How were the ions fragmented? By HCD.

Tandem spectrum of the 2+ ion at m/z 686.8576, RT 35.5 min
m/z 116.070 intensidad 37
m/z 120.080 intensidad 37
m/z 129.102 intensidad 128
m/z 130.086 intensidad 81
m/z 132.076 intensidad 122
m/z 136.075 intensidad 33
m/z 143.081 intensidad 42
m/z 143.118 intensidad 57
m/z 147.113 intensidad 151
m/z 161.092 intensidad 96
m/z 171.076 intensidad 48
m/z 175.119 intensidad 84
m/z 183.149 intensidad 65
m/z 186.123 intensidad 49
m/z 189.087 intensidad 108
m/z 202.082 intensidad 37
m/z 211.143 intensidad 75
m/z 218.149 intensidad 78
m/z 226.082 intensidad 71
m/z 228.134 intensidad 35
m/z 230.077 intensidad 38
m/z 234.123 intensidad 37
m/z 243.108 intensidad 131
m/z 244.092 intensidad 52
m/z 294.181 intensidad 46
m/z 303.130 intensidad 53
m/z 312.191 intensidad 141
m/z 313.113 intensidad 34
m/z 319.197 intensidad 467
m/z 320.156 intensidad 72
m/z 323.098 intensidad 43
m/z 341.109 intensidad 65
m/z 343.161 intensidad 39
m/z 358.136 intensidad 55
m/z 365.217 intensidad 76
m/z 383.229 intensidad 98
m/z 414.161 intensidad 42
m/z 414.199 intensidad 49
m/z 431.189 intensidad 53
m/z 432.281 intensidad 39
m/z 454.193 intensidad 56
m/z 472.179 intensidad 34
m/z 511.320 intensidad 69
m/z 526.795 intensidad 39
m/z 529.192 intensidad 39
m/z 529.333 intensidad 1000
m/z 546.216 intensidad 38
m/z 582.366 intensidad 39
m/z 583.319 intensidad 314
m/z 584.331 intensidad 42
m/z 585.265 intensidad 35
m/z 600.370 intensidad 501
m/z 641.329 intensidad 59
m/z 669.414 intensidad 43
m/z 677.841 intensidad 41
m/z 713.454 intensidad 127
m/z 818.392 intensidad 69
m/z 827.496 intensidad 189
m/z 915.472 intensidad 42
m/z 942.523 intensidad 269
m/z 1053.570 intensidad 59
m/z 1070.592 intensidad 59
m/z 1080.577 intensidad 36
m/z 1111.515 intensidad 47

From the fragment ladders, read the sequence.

The precursor ion (m/z 686.8576, charge 2+) has a neutral mass of 1371.701 Da.

y-ion series, C-terminus onward, starting at 19.018 (water plus a proton):
y1 147.113: +128.095 = K
y2 218.149: +71.036 = A
y3 319.197: +101.048 = T
y4 432.281: +113.084 = L/I
y5 529.333: +97.052 = P
y6 600.370: +71.037 = A
y7 713.454: +113.084 = L/I
y8 827.496: +114.042 = N
y9 942.523: +115.027 = D
From the final y ion to the full peptide (MH+): 430.18 = a gap of unknown composition

b series, N-terminal end first, starting from the mass of a proton (1.007):
b2 189.087: +188.080 = a gap that may be G + M, or S + T (this step gives no order)
b3 303.130: +114.043 = N
b4 431.189: +128.059 = Q
b5 546.216: +115.027 = D

Sequence with mass gaps: [188.080]NQDNLAPLTAK. Any L could be I.

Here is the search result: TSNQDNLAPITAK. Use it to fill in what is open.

188.080: TS, 188.080 by calculation
Whole peptide: calculated 1371.699 Da, measured 1371.701.

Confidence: very strong
Interpreted peaks: 129.102 -> y1-H2O; 130.086 -> y1-NH3; 147.113 -> y1; 161.092 -> a2; 171.076 -> b2-H2O; 183.149 -> internal PI-CO; 189.087 -> b2; 202.082 -> internal SN; 211.143 -> internal PI; 218.149 -> y2; 228.134 -> internal NL; 230.077 -> internal DN; 243.108 -> internal NQ; 244.092 -> internal QD; 294.181 -> internal PIT-H2O; 303.130 -> b3; 312.191 -> internal PIT; 319.197 -> y3; 343.161 -> internal DNL; 358.136 -> internal NQD; 383.229 -> internal APIT; 414.161 -> b4-NH3; 414.199 -> internal DNLA; 431.189 -> b4; 432.281 -> y4; 472.179 -> internal NQDN; 511.320 -> y5-H2O; 529.192 -> b5-NH3; 529.333 -> y5; 546.216 -> b5; 582.366 -> y6-H2O; 600.370 -> y6; 713.454 -> y7; 827.496 -> y8; 942.523 -> y9